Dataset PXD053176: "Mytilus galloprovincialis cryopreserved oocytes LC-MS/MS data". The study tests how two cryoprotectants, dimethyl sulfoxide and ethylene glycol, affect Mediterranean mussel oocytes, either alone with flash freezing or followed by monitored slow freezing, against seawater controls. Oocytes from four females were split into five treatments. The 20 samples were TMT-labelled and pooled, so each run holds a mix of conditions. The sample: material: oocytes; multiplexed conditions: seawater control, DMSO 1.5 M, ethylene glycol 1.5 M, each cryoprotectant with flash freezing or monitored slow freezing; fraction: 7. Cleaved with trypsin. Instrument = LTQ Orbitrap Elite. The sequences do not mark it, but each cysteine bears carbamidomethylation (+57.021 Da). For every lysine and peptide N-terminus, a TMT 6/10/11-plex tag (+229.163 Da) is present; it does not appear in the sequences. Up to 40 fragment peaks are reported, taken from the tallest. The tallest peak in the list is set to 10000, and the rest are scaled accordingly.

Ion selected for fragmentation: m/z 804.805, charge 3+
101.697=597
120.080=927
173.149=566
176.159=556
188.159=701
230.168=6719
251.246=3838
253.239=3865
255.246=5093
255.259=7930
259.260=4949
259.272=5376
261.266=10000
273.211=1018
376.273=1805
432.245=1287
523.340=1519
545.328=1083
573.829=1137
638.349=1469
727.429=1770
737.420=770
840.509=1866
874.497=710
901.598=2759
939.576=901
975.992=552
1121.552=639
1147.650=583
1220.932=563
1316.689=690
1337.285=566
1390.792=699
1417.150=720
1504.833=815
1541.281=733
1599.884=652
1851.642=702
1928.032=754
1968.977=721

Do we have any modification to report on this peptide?
No, there is none to report.

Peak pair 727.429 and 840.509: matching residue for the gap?
The gap amounts to 113.080; the matching residue is leucine or isoleucine (L/I) at residue mass 113.084.

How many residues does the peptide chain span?
Number of residues: 15.

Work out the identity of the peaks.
{"F immonium": 120.080, "tag ion": 230.168, "a1+": 273.211, "y1+": 376.273, "b2+": 432.245, "y2+": 523.340, "b3+": 545.328, "b6++": 573.829, "b7++": 638.349, "y4+": 727.429, "b9++": 737.420, "y5+": 840.509, "y6+": 939.576}

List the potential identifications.
1. AMIEKDEVVVIGFFK: firm, 99%

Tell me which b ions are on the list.
b2, b3, b6, b7 and b9.

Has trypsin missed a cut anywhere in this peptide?
The enzyme failed to cut after K5, giving a count of 1.

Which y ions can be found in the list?
y1, y2, y4, y5 and y6.